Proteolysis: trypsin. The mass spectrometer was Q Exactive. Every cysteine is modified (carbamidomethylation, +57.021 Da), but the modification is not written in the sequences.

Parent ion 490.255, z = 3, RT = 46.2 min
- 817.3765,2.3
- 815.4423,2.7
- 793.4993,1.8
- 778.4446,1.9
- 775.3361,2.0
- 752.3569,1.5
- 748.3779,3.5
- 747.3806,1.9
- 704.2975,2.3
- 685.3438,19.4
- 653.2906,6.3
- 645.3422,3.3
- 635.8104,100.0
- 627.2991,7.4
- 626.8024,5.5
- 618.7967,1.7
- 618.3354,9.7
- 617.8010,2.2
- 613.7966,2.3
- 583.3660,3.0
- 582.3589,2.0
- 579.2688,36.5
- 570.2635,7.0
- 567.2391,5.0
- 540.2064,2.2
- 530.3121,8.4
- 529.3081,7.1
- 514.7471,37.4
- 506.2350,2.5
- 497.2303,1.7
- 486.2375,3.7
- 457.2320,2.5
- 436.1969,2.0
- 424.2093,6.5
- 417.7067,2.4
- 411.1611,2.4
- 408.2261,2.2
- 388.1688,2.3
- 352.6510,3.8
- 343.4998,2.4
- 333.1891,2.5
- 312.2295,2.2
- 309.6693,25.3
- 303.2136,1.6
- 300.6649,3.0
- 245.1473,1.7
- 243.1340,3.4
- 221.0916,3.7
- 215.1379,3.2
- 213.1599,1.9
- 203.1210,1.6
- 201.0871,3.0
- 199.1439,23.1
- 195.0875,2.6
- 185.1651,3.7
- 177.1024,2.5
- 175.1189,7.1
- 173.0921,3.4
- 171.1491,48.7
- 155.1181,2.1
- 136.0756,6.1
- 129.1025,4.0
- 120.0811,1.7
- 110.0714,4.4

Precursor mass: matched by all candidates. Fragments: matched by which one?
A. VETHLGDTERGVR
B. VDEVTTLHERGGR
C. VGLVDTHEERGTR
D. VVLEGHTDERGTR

Pick D, VVLEGHTDERGTR. Per candidate, the matched b and y ions number 3 for A, 2 for B, 7 for C and 13 for D.

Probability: 0.99
Fragment matches:
* 635.8104 = y11++
* 171.1491 = a2
* 514.7471 = y9++
* 579.2688 = y10++
* 309.6693 = y5++
* 199.1439 = b2
* 685.3438 = y12++
* 618.3354 = y5
* 627.2991 = y11-NH3++
* 175.1189 = y1
* 570.2635 = y10-H2O++
* 424.2093 = y11+++
* 626.8024 = y11-H2O++
* 110.0714 = immonium H
* 486.2375 = y8++
* 185.1651 = internal VL-CO
* 243.1340 = internal LE
* 215.1379 = internal LE-CO
* 300.6649 = y5-H2O++
* 195.0875 = internal GH
* 506.2350 = y9-NH3++
* 457.2320 = y12+++
* 333.1891 = y3
* 411.1611 = internal GHTD
* 417.7067 = y7++
* 817.3765 = y7-NH3
* 312.2295 = b3
* 213.1599 = internal VL
* 245.1473 = y4++